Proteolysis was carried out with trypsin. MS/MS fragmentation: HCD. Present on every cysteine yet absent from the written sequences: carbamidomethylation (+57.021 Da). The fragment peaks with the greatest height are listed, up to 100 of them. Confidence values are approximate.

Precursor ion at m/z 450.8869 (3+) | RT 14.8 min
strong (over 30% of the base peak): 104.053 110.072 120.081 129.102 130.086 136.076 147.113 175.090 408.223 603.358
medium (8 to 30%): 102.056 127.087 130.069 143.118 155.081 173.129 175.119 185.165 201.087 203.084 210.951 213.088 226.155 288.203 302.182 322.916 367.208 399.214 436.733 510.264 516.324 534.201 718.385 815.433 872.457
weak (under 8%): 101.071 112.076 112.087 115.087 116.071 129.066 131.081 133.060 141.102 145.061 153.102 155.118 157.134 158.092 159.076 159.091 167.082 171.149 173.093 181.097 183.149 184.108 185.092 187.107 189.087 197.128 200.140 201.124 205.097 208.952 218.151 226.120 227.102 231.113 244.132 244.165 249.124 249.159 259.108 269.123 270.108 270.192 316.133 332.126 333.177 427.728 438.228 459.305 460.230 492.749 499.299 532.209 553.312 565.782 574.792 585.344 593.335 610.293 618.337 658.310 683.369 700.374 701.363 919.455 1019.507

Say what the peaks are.
147.113 y(1) +K; 459.305 y(4) +GRV; 516.324 y(5) +G; 603.358 y(6) +S; 302.182 y(6)^2; 718.385 y(7) +D; 815.433 y(8) +P; 408.223 y(8)^2; 872.457 y(9) +G; 436.733 y(9)^2; 510.264 y(10)^2 +F; 574.792 y(11)^2 +E; 203.084 b(2) +MA; 332.126 b(3) +E; 129.102 y(1)-H2O; 130.086 y(1)-NH3; 499.299 y(5)-NH3; 585.344 y(6)-H2O; 700.374 y(7)-H2O; 701.363 y(7)-NH3; 399.214 y(8)-H2O^2; 427.728 y(9)-H2O^2; 565.782 y(11)-H2O^2; 175.090 a(2); 127.087 internal GP-CO; 145.061 internal SG; 155.081 internal GP; 173.093 internal AE-CO; 185.092 internal PD-CO; 201.087 internal AE; 205.097 internal FG; 213.088 internal PD; 270.108 internal GPD; 102.056 imm. E; 104.053 imm. M; 112.087 imm. R-NH3; 120.081 imm. F

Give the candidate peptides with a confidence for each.
MAEFGPDSGGRVK
Confidence in the match: 0.99
Close rivals: -

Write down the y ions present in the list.
y1, y4, y5, y6, y7, y8, y9, y10 and y11.

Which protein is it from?
YEATS domain-containing protein 4 (YEATS4, O95619), residues 5 to 17.

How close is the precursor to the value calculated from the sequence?
Expected m/z 450.8872; deviation -0.7 ppm.

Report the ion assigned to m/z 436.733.
The peak at m/z 436.733 comes from y(9)^2, that is, the last 9 residues (GPDSGGRVK), charge 2+.